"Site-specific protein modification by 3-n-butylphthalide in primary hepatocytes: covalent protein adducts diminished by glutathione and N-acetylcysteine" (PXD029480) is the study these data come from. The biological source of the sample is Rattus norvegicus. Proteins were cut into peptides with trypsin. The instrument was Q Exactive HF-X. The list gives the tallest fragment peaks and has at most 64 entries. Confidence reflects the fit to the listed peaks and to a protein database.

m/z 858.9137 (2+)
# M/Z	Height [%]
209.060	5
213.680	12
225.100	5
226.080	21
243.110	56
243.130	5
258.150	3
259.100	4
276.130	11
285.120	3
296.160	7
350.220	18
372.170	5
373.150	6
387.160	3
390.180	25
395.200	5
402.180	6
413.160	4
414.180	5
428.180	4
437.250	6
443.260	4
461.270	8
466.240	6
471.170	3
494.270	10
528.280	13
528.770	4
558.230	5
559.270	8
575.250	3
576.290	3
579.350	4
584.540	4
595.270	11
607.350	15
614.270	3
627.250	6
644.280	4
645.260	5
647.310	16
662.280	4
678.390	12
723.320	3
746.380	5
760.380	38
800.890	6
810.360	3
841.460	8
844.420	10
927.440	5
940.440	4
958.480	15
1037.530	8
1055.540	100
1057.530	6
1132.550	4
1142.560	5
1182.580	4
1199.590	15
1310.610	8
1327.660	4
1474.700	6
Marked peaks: 461.270 [y4]; 576.290 [y5 +D]; 760.380 [y7 +PS]; 958.480 [y9 +PT]; 1055.540 [y10 +P]; 528.280 [y10²⁺]; 1142.560 [y11 +S]; 1199.590 [y12 +G]; 1327.660 [y13 +Q]; 1474.700 [y14 +F]; 243.110 [b2 +NQ]; 390.180 [b3 +F]; 575.250 [b5 +QG]; 662.280 [b6 +S]; 443.260 [y4-H2O]; 559.270 [y5-NH3]; 844.420 [y8-NH3]; 1037.530 [y10-H2O]; 1182.580 [y12-NH3]; 1310.610 [y13-NH3]; 225.100 [b2-H2O]; 226.080 [b2-NH3]; 372.170 [b3-H2O]; 373.150 [b3-NH3]; 558.230 [b5-NH3]; 644.280 [b6-H2O]; 645.260 [b6-NH3]; 296.160 [internal PPT]; 595.270 [internal PPTPSD]
Likeliest peptide: NQFQGSPPTPSDQSVK (prob. 99%)
Theoretical neutral mass: 1715.8115 Da
Precursor error: +0.8 ppm
Intensity explained: 65%
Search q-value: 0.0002
Protein: Heme-binding protein 1 (Hebp1, A0A9K3Y6Z3)
Protein's organism: Rattus norvegicus
Termini: one end was not made by the enzyme
Order not shown by the fragments: N1-Q2, P8-T9, P10-S11, Q13-K16